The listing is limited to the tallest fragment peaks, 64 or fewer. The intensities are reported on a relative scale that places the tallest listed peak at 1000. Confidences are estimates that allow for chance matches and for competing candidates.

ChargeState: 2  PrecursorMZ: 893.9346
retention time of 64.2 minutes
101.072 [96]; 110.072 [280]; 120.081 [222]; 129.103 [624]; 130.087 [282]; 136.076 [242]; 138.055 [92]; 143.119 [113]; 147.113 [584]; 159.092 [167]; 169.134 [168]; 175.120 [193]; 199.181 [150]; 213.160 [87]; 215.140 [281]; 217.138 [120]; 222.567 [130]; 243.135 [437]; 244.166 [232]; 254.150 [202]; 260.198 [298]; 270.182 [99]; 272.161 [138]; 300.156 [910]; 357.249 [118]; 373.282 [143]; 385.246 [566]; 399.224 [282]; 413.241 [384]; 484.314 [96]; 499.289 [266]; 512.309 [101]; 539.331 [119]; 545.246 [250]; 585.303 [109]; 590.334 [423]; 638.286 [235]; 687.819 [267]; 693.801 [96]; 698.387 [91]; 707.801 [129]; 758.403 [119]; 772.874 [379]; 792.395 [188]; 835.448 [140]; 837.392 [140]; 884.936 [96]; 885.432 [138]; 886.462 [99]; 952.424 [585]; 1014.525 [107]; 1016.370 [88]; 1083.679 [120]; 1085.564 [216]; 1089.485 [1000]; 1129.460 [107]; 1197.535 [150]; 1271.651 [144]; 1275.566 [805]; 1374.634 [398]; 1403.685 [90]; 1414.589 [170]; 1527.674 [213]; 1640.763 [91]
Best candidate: IEGIVWHC[Carbamidomethyl]SDGC[Carbamidomethyl]LIK
Match confidence: secure
Molecular formula: C78H123N21O23S2
Calculated mass: 1785.8542 Da
Precursor mass error: +0.2 ppm
Source protein: RNA ligase 1 (RLIG1, Q8N999)
Order not fixed by the main ion series: S9-D10, G11-C12
What each peak is: 110.072 imm. H, 129.103 y1-H2O+, 130.087 y1-NH3+, 147.113 y1+, 159.092 imm. W, 213.160 int IV, 215.140 a2+, 243.135 b2+, 260.198 y2+, 270.182 int GIV, 272.161 a3+, 300.156 b3+, 373.282 y3+, 385.246 a4+, 399.224 int EGIV, 413.241 b4+, 484.314 a5+, 512.309 b5+, 545.246 y9++, 590.334 y5+, 638.286 y10++, 687.819 y11++, 698.387 b6+, 707.801 b12++, 772.874 y13++, 792.395 y7+, 835.448 b7+, 837.392 y14++, 884.936 prec-H2O++, 885.432 prec-NH3++, 952.424 y8+, 1089.485 y9+, 1197.535 b10+, 1275.566 y10+, 1374.634 y11+, 1414.589 b12+, 1527.674 b13+, 1640.763 b14+

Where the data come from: This sample is of Homo sapiens origin. Sample conditions: material: bladder tissue; method: LC-MS/MS, Q Exactive HF. The digesting enzyme was trypsin. Ions fragmented via HCD.